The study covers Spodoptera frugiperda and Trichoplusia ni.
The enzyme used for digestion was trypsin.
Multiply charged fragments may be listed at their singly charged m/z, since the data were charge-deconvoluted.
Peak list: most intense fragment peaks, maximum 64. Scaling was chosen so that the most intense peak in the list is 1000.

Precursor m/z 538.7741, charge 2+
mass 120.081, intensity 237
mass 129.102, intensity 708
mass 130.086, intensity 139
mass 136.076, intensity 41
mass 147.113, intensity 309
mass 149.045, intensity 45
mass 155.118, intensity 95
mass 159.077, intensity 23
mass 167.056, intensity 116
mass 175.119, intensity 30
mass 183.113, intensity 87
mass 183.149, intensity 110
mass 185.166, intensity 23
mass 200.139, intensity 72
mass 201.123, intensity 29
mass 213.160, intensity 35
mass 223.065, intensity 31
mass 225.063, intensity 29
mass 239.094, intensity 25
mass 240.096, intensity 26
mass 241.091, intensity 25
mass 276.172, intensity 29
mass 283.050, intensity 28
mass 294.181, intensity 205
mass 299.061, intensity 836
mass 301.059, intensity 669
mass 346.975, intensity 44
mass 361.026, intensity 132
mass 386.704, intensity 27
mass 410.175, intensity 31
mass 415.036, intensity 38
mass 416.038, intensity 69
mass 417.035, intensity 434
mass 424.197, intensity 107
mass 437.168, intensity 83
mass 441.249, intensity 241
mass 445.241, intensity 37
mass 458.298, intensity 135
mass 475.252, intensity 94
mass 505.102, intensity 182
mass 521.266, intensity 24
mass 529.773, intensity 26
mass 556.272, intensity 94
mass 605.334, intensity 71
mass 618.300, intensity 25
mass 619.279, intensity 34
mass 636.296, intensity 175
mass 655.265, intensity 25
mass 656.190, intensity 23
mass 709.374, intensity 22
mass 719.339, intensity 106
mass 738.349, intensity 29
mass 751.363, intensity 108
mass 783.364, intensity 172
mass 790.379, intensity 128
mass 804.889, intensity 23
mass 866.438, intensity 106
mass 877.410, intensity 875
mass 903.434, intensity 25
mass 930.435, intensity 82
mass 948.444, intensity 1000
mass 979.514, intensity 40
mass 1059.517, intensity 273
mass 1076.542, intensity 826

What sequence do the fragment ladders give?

A neutral mass of 1075.534 Da follows from the precursor at m/z 538.7741 with charge 2+.

y-ion ladder, read starting at the C-terminus, from H2O plus a proton (19.018):
y1 147.113: +128.095 = K
y2 294.181: +147.068 = F
y3 441.249: +147.068 = F
y4 556.272: +115.023 = D
y5 719.339: +163.067 = Y
y6 790.379: +71.040 = A
y7 877.410: +87.031 = S
y8 948.444: +71.034 = A
Delta (MH+ - last y): 128.10 = K

The b series is read from the N-terminus and starts from a proton (1.007):
b2 200.139: +199.132 = possibly A + K
b? 521.266: +321.127 = a gap, left open
b? 636.296: +115.030 = D
b? 783.364: +147.068 = F
b? 930.435: +147.071 = F
Last b -> MH+ - H2O (whole peptide): 128.10 = K

The peptide in the match is KASAYDFFK, at 1075.534 Da by calculation.

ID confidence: almost certain, 99%
Explained peaks: [(948.444, "y8"), (877.410, "y7"), (1076.542, "parent"), (129.102, "y1-18"), (147.113, "y1"), (441.249, "y3"), (120.081, "immonium F"), (294.181, "y2"), (636.296, "b6"), (783.364, "b7"), (130.086, "y1-17"), (790.379, "y6"), (719.339, "y5"), (556.272, "y4"), (183.113, "b2-17"), (437.168, "internal SAYD"), (930.435, "b8"), (200.139, "b2"), (136.076, "immonium Y"), (619.279, "b6-17"), (276.172, "y2-18"), (529.773, "parent-18^2"), (521.266, "b5"), (159.077, "internal AS")]